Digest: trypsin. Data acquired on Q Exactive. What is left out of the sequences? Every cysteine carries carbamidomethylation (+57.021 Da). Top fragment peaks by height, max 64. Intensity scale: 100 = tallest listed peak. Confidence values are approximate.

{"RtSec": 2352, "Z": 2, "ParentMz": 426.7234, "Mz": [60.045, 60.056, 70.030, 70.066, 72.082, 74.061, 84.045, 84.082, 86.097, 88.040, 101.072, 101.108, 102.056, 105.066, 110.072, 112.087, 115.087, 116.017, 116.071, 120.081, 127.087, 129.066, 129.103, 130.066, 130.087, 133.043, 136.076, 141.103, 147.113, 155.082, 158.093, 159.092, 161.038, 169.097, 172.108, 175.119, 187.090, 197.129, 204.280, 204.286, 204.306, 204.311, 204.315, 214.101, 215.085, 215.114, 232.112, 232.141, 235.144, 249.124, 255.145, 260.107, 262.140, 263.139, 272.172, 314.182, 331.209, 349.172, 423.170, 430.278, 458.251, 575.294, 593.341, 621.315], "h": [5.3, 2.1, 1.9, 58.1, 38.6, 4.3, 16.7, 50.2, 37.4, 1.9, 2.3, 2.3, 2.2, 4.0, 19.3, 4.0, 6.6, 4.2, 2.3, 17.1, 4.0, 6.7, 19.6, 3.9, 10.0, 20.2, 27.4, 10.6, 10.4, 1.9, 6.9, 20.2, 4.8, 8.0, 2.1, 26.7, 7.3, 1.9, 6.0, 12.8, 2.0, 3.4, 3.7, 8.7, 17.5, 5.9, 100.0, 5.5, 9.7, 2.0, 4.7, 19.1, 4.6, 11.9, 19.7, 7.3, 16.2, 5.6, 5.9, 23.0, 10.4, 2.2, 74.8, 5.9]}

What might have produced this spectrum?
CVYVVGR
Est. probability: 0.99
Other candidates: none close

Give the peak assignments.
72.082 is imm V; 112.087 is imm R-NH3; 133.043 is a1; 136.076 is imm Y; 158.093 is y1-NH3; 175.119 is y1; 215.114 is y2-NH3; 232.112 is a2; 232.141 is y2; 235.144 is internal-VY-CO; 260.107 is b2; 263.139 is internal-VY; 314.182 is y3-NH3; 331.209 is y3; 423.170 is b3; 430.278 is y4; 593.341 is y5

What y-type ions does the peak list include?
y1, y2, y3, y4 and y5.

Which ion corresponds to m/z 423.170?
For m/z 423.170, the assignment is b3: the first 3 residues (CVY), charge 1+.

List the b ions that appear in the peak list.
b2 and b3.